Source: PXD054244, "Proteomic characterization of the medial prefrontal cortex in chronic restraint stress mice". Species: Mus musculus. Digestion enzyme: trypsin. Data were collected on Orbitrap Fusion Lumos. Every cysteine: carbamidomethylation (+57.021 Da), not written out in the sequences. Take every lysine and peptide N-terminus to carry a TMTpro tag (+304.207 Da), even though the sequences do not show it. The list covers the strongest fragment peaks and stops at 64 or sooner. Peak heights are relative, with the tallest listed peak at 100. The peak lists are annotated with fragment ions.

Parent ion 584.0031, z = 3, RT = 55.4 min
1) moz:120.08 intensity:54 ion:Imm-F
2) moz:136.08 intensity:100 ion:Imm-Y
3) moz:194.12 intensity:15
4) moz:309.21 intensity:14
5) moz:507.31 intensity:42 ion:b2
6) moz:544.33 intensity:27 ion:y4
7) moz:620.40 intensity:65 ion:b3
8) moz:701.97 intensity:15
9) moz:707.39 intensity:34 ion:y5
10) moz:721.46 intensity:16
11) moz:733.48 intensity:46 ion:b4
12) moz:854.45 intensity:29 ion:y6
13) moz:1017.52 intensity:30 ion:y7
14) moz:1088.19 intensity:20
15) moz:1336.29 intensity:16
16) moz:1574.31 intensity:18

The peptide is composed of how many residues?
11 residues.

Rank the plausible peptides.
TTLLYFYQQLR (prob. 0.99)

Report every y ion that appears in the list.
y4, y5, y6 and y7.

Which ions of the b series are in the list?
b2, b3 and b4.